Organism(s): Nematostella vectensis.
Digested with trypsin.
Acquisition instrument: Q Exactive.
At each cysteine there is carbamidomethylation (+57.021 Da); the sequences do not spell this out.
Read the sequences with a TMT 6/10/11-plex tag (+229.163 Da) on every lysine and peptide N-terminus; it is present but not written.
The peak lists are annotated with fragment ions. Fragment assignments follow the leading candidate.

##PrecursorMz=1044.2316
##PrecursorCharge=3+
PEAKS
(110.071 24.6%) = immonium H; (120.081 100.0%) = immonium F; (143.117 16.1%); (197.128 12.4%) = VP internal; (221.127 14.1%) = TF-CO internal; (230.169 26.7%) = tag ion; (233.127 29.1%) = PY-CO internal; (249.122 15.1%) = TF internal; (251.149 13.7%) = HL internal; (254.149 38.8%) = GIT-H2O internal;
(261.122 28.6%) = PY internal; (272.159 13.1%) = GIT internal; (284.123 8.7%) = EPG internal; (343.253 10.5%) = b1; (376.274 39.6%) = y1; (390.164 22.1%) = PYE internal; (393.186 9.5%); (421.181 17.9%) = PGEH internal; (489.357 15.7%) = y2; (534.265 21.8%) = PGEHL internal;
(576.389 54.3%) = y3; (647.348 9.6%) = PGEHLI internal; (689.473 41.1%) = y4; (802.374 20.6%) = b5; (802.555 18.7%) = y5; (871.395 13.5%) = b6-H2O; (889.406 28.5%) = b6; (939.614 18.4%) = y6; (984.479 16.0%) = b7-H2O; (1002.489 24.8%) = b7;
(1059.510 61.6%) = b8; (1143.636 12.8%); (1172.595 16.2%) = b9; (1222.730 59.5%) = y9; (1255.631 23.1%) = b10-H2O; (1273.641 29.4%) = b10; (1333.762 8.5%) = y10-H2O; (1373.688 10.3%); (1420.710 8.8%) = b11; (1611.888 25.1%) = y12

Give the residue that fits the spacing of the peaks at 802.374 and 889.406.
The peaks are 87.032 apart, matching serine (S) with residue mass 87.032.

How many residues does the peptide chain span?
Peptide length = 24 residues.

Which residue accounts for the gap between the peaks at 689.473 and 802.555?
Here the gap is 113.082, a match for leucine or isoleucine (L/I) with its residue mass of 113.084.

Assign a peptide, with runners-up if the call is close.
INDDDSLGITFVPYEPGEHLISIK
Assignment confidence: 99%

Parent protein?
Calponin-homology (CH) domain-containing protein (NEMVEDRAFT_v1g239614, A7RNL3), residues 2203 to 2226.

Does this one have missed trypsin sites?
Count: 0.

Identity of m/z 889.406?
The peak at m/z 889.406 is assigned to b6, which represents the first 6 residues (INDDDS), charge 1+.

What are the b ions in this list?
b1, b5, b6, b7, b8, b9, b10 and b11.